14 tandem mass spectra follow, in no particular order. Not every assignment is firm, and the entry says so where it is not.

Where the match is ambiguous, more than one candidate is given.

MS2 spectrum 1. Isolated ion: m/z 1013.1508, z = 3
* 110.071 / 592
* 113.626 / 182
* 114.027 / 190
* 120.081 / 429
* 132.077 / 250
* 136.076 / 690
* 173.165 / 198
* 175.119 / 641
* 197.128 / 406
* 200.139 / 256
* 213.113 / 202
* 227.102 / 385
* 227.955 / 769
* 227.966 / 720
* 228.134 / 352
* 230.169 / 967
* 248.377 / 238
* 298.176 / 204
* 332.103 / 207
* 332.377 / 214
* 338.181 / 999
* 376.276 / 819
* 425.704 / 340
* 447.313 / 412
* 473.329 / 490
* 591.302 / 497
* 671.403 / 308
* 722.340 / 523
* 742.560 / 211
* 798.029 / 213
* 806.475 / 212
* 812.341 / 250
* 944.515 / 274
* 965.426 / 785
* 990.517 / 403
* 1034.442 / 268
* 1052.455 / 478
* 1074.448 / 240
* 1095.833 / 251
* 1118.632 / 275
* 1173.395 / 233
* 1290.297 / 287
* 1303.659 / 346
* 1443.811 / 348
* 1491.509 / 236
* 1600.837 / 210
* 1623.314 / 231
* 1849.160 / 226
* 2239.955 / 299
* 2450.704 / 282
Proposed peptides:
- (tmt)-TEMMQDSPIINIMQVQHMPMDYR | 90%
Formula: C126[13C]4H210N33[15N]O39S5 | Mass error: +3.4 ppm | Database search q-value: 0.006 | Organism: Drosophila melanogaster | Observed mass: 3036.431 Da | Order not fixed by the main ion series: T1-M3, Q5-D6, P8-H17, M18-D21
Peak identities:
| m/z | ion |
|---|---|
| 338.181 | y2 |
| 230.169 | tag ion |
| 965.426 | b6 |
| 136.076 | immonium Y |
| 175.119 | y1 |
| 110.071 | immonium H |
| 722.340 | b4 |
| 591.302 | b3 |
| 1052.455 | b7 |
| 1034.442 | b7-H2O |
| 812.341 | y6 |
| 298.176 | internal SPI |

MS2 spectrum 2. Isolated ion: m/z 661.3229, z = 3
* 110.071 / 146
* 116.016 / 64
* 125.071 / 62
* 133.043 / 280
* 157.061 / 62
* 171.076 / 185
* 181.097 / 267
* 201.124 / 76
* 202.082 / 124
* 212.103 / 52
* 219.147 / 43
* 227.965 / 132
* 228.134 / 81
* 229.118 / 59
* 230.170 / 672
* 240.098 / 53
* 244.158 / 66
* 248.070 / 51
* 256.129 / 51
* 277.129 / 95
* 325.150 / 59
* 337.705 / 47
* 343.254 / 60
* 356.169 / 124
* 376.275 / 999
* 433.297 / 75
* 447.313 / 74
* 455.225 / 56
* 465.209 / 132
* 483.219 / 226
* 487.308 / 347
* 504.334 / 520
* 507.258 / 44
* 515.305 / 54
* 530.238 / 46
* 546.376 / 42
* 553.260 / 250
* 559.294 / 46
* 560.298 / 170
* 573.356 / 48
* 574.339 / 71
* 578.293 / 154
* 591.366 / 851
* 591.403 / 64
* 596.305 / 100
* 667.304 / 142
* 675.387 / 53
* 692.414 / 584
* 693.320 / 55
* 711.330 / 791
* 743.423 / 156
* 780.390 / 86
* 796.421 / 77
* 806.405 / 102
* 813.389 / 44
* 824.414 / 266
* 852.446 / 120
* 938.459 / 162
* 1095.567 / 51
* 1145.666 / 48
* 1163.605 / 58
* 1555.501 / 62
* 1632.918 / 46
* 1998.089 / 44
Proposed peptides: no reliable match
Observed mass: 1980.947 Da

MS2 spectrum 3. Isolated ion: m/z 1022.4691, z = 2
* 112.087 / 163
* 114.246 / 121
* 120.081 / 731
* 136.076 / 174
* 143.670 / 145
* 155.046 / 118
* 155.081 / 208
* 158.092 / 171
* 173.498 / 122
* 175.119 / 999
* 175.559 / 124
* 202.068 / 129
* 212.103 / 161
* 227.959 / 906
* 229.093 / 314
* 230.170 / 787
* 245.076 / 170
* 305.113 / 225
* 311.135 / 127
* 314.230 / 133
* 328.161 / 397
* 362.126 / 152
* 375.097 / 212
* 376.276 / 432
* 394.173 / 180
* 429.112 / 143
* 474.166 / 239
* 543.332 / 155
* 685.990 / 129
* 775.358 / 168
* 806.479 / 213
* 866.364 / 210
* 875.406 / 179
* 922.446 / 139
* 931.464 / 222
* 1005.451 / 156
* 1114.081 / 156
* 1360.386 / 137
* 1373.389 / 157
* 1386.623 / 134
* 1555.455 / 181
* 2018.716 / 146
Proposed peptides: no peptide assigned
Observed mass: 2042.924 Da

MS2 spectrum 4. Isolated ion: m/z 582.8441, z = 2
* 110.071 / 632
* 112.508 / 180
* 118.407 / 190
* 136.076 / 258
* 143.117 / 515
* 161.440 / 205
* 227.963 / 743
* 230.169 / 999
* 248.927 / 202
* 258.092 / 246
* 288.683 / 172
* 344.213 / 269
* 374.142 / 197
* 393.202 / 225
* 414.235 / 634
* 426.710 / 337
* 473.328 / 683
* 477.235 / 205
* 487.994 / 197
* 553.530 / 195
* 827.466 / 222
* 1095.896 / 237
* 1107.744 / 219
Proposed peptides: not identified
Observed mass: 1163.674 Da

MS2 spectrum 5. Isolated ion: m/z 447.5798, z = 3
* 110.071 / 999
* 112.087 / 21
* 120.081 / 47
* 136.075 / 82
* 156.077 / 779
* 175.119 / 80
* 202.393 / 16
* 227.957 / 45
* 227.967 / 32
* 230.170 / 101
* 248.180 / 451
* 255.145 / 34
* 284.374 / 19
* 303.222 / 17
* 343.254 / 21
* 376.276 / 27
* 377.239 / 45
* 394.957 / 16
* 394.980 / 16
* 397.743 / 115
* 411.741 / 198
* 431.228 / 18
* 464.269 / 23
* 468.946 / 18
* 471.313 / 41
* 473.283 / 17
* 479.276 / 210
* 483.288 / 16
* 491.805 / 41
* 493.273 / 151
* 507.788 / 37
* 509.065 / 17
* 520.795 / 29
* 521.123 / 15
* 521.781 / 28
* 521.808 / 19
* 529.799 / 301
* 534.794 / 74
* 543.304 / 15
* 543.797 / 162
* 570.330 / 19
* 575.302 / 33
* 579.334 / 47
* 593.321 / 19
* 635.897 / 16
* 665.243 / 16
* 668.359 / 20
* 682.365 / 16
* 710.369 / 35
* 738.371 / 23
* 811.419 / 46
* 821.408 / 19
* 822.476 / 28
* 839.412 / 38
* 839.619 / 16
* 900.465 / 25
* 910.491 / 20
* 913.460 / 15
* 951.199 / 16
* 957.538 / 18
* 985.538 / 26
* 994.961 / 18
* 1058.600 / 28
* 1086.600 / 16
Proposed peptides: not identified
Observed mass: 1339.718 Da

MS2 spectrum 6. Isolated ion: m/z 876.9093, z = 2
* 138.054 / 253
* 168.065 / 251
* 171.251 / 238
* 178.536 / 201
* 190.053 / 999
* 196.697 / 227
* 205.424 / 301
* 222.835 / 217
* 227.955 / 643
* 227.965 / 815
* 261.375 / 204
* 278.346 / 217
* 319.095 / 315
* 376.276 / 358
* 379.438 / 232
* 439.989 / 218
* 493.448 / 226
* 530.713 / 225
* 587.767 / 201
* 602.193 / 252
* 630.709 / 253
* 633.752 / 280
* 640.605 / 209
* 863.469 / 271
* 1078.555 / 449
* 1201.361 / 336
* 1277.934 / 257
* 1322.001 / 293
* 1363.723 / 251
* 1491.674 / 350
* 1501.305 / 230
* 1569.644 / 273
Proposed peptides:
- (ac)-M(ox)EADGLTNEQTEK(tmt) | 65%
Observed mass: 1751.804 Da
Peak identities:
| m/z | ion |
|---|---|
| 190.053 | b1 |
| 1078.555 | y7 |
| 376.276 | y1 |
| 319.095 | b2 |
| 863.469 | y5 |

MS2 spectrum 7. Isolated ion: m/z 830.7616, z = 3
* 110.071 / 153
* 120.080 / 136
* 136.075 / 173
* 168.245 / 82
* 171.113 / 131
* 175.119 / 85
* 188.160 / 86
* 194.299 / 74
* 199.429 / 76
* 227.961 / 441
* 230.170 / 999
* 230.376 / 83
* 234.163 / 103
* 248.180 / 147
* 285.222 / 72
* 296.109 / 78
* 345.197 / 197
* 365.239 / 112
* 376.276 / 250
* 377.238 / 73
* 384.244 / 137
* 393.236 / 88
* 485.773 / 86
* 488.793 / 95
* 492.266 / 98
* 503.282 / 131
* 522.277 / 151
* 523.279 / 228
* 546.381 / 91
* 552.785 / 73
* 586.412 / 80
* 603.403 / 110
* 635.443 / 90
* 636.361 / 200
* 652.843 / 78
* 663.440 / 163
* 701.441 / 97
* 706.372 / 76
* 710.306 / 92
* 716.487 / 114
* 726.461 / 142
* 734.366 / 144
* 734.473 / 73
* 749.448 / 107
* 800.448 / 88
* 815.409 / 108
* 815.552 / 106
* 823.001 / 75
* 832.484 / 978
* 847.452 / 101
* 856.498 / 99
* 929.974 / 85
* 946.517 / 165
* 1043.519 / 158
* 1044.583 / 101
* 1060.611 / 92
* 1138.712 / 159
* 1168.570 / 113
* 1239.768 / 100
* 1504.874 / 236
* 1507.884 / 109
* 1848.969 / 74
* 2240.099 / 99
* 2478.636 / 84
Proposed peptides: no reliable match
Observed mass: 2489.263 Da

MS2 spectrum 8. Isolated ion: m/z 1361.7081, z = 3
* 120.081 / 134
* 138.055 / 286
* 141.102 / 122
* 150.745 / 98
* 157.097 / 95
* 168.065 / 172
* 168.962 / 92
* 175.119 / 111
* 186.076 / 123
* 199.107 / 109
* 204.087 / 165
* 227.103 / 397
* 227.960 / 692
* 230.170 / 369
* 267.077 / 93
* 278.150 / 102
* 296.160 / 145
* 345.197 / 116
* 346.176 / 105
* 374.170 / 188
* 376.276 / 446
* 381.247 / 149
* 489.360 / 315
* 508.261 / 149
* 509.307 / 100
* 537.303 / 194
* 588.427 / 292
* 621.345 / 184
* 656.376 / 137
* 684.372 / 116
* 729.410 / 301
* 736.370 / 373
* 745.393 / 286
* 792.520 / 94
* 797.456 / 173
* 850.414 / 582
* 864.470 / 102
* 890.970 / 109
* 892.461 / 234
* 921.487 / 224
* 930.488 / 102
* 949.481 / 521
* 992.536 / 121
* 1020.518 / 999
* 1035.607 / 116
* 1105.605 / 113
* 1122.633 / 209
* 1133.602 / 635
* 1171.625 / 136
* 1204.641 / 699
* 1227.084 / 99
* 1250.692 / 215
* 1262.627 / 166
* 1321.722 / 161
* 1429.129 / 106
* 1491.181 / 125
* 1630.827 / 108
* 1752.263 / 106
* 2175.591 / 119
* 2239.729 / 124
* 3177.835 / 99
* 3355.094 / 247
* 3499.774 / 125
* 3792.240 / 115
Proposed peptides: unknown
Observed mass: 4082.102 Da

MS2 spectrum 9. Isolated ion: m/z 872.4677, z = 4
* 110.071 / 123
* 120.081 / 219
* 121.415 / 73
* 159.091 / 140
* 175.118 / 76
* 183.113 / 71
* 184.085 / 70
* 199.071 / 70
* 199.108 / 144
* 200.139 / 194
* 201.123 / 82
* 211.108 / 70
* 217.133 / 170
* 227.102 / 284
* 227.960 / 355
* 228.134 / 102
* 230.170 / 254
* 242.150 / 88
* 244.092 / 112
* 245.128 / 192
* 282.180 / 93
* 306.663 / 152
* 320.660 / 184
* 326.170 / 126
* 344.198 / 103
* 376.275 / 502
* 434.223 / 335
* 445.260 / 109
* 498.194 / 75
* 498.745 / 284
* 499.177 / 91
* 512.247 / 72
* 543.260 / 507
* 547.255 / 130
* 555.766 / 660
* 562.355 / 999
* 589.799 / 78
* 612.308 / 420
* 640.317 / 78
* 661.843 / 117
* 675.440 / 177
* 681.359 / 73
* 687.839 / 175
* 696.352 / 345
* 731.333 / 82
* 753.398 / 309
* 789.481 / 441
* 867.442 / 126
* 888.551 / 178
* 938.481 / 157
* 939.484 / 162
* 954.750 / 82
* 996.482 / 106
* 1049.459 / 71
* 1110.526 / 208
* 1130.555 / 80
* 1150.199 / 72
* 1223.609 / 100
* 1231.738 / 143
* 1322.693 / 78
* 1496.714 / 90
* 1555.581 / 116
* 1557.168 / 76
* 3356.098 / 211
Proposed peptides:
- (tmt)-GNC(cam)YIWSLTSQDQK(tmt)M(ox)STLRPNRK(tmt) | 60%
Observed mass: 3485.842 Da
Peak identities:
| m/z | ion |
|---|---|
| 543.260 | b3-H2O |
| 376.275 | y1 |
| 230.170 | tag ion |
| 1110.526 | b7 |
| 159.091 | immonium W |
| 1223.609 | b8 |

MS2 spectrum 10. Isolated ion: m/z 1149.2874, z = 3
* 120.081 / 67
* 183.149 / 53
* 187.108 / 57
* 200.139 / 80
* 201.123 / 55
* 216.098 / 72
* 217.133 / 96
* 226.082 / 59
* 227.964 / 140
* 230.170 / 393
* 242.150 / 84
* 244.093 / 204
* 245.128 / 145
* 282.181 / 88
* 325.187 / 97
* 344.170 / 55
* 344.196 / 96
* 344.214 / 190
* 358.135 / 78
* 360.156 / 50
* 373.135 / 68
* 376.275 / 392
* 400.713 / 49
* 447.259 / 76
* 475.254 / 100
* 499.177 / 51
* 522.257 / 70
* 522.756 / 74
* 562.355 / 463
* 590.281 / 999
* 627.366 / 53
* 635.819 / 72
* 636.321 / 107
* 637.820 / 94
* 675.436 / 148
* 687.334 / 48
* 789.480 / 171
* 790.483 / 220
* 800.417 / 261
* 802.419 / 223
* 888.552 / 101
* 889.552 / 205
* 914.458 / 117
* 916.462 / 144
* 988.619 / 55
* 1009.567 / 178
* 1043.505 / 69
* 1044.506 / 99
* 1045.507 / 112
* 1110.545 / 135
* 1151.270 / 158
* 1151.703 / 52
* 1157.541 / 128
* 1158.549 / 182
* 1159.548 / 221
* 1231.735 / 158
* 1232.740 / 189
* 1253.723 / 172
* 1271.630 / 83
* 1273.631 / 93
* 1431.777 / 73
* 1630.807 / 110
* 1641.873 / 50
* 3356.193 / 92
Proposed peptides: unassigned
Observed mass: 3444.840 Da

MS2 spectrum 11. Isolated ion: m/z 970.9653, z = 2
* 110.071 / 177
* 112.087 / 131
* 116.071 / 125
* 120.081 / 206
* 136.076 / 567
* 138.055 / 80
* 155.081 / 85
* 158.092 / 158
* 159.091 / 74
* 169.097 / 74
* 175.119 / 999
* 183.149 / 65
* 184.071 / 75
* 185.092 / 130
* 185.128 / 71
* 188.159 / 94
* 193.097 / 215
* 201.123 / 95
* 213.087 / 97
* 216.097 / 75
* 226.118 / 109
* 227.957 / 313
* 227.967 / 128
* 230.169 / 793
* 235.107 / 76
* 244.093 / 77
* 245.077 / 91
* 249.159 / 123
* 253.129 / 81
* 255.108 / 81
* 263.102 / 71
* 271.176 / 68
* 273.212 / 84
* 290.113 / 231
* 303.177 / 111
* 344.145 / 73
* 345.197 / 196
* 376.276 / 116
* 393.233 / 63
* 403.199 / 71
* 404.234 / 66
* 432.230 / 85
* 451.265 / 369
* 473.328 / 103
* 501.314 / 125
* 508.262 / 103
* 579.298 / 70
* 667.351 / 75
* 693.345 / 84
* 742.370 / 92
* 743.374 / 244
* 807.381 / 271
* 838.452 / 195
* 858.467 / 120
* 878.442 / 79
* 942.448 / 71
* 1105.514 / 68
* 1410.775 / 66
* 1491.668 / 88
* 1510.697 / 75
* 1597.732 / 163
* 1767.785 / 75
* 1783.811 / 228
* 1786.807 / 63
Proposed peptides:
- (tmt)-DSFNNYYLEDYIR | 85%
Formula: C86[13C]4H126N19[15N]O28 | Mass error: +0.3 ppm | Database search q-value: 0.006 | Organism: Drosophila melanogaster | Observed mass: 1939.916 Da | Order not fixed by the main ion series: Y6-D10, Y11-I12
Peak identities:
| m/z | ion |
|---|---|
| 175.119 | y1 |
| 230.169 | tag ion |
| 136.076 | immonium Y |
| 451.265 | y3 |
| 807.381 | b5 |
| 120.081 | immonium F |
| 345.197 | b1 |
| 158.092 | y1-NH3 |
| 112.087 | immonium R-NH3 |
| 432.230 | b2 |
| 693.345 | b4 |
| 579.298 | b3 |
| 271.176 | y2-NH3 |
| 404.234 | a2 |

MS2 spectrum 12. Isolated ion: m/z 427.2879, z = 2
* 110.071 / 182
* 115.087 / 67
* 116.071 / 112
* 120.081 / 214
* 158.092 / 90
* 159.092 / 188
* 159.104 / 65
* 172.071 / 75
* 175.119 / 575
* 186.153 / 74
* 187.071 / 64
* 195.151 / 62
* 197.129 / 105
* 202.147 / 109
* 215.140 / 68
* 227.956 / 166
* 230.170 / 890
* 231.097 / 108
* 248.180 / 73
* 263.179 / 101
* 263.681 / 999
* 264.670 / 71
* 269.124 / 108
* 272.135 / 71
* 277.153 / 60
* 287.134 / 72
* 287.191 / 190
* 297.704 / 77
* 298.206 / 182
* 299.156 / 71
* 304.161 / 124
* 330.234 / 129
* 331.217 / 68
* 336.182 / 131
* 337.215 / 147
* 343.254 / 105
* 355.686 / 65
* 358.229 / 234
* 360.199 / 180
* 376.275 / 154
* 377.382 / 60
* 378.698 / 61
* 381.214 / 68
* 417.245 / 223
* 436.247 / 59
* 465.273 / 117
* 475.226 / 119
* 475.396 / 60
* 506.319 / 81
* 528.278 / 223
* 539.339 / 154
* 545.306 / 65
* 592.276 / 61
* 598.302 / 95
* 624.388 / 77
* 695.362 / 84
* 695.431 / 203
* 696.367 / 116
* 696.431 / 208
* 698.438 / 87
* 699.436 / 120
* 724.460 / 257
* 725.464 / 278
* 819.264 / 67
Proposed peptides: no peptide assigned
Observed mass: 852.561 Da

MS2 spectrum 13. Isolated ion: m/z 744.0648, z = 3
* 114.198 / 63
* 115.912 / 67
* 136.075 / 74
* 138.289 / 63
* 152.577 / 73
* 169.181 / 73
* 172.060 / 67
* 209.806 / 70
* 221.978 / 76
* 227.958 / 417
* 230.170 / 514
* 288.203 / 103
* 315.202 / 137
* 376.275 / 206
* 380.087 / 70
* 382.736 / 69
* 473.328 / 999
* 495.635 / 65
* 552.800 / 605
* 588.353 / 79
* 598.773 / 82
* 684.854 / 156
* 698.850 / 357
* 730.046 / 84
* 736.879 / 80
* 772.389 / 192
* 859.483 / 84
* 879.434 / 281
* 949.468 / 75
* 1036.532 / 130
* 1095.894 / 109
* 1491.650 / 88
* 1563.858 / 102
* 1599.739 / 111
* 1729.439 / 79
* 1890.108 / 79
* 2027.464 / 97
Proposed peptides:
- (tmt)-GESK(tmt)EDYEFVDPK(tmt) | 90%
Formula: C92[13C]12H159N18[15N]3O32 | Mass error: -2.1 ppm | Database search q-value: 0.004 | Observed mass: 2229.173 Da | Order not fixed by the main ion series: G1-D6, Y7-E8
Peak identities:
| m/z | ion |
|---|---|
| 473.328 | y2 |
| 552.800 | b6^2+ |
| 230.170 | tag ion |
| 698.850 | b8^2+ |
| 879.434 | b11^2+ |
| 376.275 | y1 |
| 772.389 | b9^2+ |
| 588.353 | y3 |
| 136.075 | immonium Y |

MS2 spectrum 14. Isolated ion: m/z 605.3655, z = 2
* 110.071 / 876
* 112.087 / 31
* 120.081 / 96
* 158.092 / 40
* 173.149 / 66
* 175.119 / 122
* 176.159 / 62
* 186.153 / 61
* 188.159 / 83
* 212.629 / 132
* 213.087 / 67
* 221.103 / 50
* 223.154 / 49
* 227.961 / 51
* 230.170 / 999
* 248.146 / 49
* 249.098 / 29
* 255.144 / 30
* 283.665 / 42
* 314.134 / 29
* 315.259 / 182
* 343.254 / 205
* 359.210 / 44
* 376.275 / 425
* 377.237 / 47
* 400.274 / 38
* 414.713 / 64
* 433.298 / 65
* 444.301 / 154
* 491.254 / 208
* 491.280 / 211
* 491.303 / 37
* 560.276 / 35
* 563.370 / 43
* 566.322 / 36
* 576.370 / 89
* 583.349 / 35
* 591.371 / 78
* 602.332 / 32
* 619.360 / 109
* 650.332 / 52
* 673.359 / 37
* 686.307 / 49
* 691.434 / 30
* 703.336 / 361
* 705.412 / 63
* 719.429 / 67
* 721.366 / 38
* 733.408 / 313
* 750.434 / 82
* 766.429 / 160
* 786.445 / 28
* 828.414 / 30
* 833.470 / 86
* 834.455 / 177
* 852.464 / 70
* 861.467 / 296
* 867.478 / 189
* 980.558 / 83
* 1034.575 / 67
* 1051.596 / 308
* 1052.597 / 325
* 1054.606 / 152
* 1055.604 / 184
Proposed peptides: no reliable match
Observed mass: 1208.716 Da

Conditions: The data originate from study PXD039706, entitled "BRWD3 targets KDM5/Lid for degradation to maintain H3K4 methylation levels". Source species: Drosophila melanogaster. The sample: material: embryos; time: 18-24 h after egg laying; extract: anti-HA immunoprecipitation; mixed conditions: BRWD3-HA IP and Oregon-R control IP, 3 replicates each. Protein digestion was performed with trypsin. Data were collected with HCD fragmentation on Orbitrap Fusion.